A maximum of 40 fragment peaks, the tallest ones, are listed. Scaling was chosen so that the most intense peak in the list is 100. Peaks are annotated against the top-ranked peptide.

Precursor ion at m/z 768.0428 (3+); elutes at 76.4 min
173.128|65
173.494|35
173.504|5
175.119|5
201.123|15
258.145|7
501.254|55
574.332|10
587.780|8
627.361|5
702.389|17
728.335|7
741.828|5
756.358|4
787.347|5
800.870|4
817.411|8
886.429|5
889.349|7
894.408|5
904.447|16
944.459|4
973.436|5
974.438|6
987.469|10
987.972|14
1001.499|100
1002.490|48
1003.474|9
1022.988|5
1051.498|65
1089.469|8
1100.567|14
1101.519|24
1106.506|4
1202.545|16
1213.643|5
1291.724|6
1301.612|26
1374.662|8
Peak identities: y1 +R 175.119; y5 574.332; y6 +Q 702.389; y7 +D 817.411; y8 +S 904.447; y9 +P 1001.499; y9++ 501.254; y10 +V 1100.567; y11 +I 1213.643; y12 +C(+58.01) 1374.662; y13++ +H 756.358; y15++ +EF 894.408; y17++ +SV 987.469; y18++ +A 1022.988; y19++ +G 1051.498; b2 +SI 201.123; b3 +G 258.145; b10 1089.469; b11 +I 1202.545; b12 +V 1301.612; b15++ +PSD 800.870; y8-H2O 886.429; a2 173.128; y17++ isotope 987.972
Putative peptide: SIGASVEFHC(+58.01)IVPSDQGTQLR
Confidence: 99%
Molecular formula: C98H156N28O34S | Precursor error: +0.3 ppm | Share of listed intensity explained: 73% | Backbone bonds with an ion: 14 of 20

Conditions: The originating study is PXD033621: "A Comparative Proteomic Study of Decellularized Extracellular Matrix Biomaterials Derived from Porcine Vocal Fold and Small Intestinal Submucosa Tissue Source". Sampled organism(s): Sus scrofa. Sample conditions: material: vocal fold; treatment: native (not decellularized). enzyme=trypsin. MS instrument: Orbitrap Fusion.